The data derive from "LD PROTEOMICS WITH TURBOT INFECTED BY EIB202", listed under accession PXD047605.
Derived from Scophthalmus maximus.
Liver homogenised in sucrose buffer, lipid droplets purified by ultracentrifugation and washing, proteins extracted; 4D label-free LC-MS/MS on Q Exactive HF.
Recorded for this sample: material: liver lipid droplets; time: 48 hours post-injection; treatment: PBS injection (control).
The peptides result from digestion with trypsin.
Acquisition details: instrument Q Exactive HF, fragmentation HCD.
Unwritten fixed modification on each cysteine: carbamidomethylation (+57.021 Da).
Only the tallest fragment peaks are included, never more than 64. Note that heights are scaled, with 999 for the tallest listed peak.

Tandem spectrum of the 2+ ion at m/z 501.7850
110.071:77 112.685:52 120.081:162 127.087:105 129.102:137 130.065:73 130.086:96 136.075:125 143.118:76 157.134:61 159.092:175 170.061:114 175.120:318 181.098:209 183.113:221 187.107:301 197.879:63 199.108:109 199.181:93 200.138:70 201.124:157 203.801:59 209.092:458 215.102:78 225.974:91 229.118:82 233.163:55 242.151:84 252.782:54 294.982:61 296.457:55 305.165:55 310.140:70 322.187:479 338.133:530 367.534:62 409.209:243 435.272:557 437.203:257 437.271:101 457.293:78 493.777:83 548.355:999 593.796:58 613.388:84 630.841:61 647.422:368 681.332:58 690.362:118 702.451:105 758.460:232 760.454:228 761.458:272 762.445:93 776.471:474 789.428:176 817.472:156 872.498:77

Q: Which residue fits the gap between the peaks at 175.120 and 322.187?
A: Measured gap 147.067 versus residue mass 147.068: a match to phenylalanine (F).

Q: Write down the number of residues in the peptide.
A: 8 residues.

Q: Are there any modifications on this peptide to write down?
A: Negative.

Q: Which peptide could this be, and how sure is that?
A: EPEVLIFR
Confidence: 99%

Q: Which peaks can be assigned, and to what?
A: imm. F (120.081); y1 (175.120); a2 (199.108); internal EV-CO (201.124); b2-H2O (209.092); internal EV (229.118); y2-NH3 (305.165); y2 (322.187); b3-H2O (338.133); y3 (435.272); b4-H2O (437.203); y7^2 (437.271); y4 (548.355); y5 (647.422); y6-H2O (758.460); y6 (776.471)

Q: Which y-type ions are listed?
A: y1, y2, y3, y4, y5, y6 and y7.

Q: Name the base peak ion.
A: m/z 548.355 is labelled y4, which refers to the last 4 residues (LIFR), charge 1+.

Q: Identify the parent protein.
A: Complement component c3b, tandem duplicate 2 (LOC118312277, A0A8D3BHY9), residues 1568 to 1575 (shared; other genes: 2).

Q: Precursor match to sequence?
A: Expected m/z 501.7846; deviation +0.9 ppm.